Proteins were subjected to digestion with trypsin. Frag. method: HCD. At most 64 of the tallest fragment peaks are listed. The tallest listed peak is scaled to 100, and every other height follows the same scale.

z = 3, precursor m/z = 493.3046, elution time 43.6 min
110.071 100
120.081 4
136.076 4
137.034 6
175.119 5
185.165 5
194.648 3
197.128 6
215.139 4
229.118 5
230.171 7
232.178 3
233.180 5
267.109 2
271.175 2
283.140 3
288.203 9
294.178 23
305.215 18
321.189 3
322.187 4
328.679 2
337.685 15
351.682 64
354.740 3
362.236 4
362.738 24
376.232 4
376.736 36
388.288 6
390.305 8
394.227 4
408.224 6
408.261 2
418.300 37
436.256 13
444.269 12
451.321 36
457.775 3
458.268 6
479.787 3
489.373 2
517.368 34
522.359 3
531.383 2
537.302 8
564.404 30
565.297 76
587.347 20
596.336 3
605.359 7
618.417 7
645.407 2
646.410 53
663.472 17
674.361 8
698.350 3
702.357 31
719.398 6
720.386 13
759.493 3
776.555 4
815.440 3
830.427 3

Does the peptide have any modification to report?
Yes. Modification list: a TMTpro tag on the N-terminus and a TMTpro tag on K7.

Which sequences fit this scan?
(tmtpro)-MEHLVLK(tmtpro)
Posterior probability: 0.90

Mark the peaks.
* 451.321 = y1
* 564.404 = y2
* 663.472 = y3
* 776.555 = y4
* 436.256 = b1
* 565.297 = b2
* 702.357 = b3
* 351.682 = b3^2
* 815.440 = b4
* 408.224 = b4^2
* 408.261 = a1
* 537.302 = a2
* 674.361 = a3
* 267.109 = int. EH
* 110.071 = imm H
* 305.215 = intact tag

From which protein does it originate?
Cyclin-A2 (CCNA2, P20248), residues 294 to 300.

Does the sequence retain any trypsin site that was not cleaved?
There are none.

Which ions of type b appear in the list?
b1, b2, b3 and b4.